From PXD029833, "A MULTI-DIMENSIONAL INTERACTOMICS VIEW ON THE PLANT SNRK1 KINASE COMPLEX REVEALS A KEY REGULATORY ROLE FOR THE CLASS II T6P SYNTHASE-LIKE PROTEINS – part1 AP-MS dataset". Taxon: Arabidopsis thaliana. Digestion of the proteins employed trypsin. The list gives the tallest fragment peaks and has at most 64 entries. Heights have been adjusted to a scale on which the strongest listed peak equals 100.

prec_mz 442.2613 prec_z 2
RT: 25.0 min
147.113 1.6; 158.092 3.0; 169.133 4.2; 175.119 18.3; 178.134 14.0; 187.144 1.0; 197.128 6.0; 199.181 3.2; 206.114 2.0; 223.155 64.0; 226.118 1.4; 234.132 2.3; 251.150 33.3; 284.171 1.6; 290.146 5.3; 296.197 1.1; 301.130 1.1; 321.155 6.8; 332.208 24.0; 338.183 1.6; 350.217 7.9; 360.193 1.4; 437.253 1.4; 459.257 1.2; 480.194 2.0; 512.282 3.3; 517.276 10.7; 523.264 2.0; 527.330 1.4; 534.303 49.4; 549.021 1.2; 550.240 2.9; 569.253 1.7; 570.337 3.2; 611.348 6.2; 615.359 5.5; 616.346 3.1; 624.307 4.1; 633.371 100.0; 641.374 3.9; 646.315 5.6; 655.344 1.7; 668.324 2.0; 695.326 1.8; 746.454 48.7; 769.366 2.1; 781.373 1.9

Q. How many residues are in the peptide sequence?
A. Residue count: 7.

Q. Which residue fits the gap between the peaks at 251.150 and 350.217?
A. The match is valine (V): gap 99.067, residue mass 99.068.

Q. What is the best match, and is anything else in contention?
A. HIVPVYR
Match confidence: near certain, 99%

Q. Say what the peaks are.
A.
175.119 → y1 +R
338.183 → y2 +Y
437.253 → y3 +V
534.303 → y4 +P
633.371 → y5 +V
746.454 → y6 +I
251.150 → b2 +HI
350.217 → b3 +V
158.092 → y1-NH3
321.155 → y2-NH3
517.276 → y4-NH3
616.346 → y5-NH3
332.208 → b3-H2O
223.155 → a2
169.133 → int VP-CO
197.128 → int VP
296.197 → int VPV
360.193 → int PVY
459.257 → int VPVY

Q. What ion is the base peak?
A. Ion y5 is the peak at m/z 633.371: the last 5 residues (VPVYR), charge 1+.

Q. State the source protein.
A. Probable alpha,alpha-trehalose-phosphate synthase [UDP-forming] 8 (TPS8, Q0WUI9), residues 576 to 582; it is shared, with other genes numbering 3.

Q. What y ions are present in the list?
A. y1, y2, y3, y4, y5 and y6.

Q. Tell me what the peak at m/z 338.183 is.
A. m/z: 338.183 | Ion: y2 | Description: the last 2 residues (YR), charge 1+